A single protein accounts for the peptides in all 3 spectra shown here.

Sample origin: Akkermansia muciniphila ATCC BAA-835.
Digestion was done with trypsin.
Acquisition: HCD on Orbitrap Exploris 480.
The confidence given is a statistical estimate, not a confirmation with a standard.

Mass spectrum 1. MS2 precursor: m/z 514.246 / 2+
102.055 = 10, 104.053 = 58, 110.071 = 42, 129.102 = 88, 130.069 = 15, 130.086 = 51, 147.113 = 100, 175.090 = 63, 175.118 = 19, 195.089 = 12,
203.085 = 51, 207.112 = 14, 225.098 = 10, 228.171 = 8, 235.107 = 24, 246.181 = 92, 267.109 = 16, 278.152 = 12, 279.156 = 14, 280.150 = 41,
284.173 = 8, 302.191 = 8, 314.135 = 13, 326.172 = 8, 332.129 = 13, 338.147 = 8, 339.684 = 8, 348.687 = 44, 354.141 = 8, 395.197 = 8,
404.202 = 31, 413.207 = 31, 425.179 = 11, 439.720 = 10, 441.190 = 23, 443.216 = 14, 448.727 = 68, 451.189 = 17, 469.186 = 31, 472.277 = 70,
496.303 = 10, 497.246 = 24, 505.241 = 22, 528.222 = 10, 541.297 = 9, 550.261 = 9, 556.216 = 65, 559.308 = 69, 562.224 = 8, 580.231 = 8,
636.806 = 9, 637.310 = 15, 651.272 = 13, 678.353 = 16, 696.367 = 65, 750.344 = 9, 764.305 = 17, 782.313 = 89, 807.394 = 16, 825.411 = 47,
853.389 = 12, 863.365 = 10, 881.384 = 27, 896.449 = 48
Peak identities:
147.113	y1
246.181	y2
472.277	y4
559.308	y5
696.367	y6
348.687	y6^2
825.411	y7
413.207	y7^2
896.449	y8
448.727	y8^2
203.085	b2
332.129	b3
469.186	b4
556.216	b5
782.313	b7
881.384	b8
441.190	b8^2
129.102	y1-H2O
130.086	y1-NH3
228.171	y2-H2O
541.297	y5-H2O
678.353	y6-H2O
339.684	y6-H2O^2
807.394	y7-H2O
404.202	y7-H2O^2
439.720	y8-H2O^2
764.305	b7-H2O
863.365	b8-H2O
175.090	a2
528.222	a5
853.389	a8
505.241	p-H2O^2
225.098	internal-HS
267.109	internal-EH
314.135	internal-SPE
326.172	internal-PEV
338.147	internal-AEH
354.141	internal-EHS
425.179	internal-AEHS
102.055	imm E
104.053	imm M
110.071	imm H
Sequence: MAEHSPEVK - 99%

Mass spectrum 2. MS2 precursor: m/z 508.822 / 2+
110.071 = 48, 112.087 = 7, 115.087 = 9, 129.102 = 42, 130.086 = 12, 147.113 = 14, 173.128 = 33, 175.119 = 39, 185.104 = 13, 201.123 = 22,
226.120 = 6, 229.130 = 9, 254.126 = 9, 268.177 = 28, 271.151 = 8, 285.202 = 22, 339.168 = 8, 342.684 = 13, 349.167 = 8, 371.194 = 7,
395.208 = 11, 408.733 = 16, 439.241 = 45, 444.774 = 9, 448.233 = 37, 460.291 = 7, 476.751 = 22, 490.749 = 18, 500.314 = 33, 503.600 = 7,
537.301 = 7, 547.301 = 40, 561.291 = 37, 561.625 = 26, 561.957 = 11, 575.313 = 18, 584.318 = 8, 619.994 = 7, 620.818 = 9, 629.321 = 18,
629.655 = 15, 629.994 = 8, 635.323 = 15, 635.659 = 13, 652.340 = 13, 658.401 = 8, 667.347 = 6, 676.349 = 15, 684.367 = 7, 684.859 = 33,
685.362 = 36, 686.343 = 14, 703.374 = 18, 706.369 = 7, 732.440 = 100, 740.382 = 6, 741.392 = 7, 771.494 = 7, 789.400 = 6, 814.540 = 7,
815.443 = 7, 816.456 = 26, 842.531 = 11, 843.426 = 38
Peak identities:
175.119	y1
732.440	y6
444.774	y7^2
285.202	b2
658.401	b5
771.494	b6
842.531	b7
229.130	y2-NH3
268.177	b2-NH3
500.314	p-NH3^2
112.087	imm R-NH3
Sequence: KRPIYIAR - 99%
Likely co-fragmented peptide: SLLQDGKQK [z=2] - y1 147.113, b2 201.123, y4 460.291, y5 575.313, y6 703.374, y7 816.456

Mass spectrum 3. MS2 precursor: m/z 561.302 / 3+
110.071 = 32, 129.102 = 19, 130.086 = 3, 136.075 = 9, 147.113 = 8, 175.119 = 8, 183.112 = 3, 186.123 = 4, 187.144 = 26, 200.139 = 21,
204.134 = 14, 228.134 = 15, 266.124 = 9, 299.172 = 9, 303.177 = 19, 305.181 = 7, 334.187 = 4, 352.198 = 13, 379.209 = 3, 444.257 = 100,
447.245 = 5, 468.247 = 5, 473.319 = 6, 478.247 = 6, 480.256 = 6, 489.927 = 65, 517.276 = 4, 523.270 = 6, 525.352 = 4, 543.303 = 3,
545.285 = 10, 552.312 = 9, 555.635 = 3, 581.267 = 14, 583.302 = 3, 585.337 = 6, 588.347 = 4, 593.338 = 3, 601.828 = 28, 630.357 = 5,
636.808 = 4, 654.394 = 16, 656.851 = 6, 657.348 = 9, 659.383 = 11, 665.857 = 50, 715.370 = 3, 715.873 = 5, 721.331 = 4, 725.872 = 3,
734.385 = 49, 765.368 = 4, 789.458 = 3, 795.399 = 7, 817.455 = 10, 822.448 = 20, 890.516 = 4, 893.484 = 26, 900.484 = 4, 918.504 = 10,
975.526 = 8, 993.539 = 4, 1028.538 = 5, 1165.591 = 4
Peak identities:
175.119	y1
303.177	y3
517.276	y5
630.357	y6
444.257	y8^2
545.285	y10^2
601.828	y11^2
665.857	y12^2
734.385	y13^2
489.927	y13^3
352.198	b3
480.256	b4
593.338	b5
795.399	b7
656.851	y12-H2O^2
657.348	y12-NH3^2
725.872	y13-NH3^2
334.187	b3-H2O
187.144	a2
266.124	internal-HQ
379.209	internal-IHQ
110.071	imm H
Sequence: TIHQISDTRIVDGAR - 90%
Likely co-fragmented peptide: RLAAIEYTGK [z=2] - y1 147.113, y2 204.134, y3 305.181, y4 468.247, b5 525.352, b6 654.394, b7 817.455, b8 918.504, b9 975.526

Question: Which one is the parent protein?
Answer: Glycosyl transferase family 2 (Amuc_1582, B2ULL5).

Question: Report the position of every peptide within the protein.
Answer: MAEHSPEVK (57-65), TIHQISDTRIVDGAR (144-158), KRPIYIAR (299-306).

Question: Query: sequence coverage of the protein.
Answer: Coverage by residue: 32 of 314 (10%).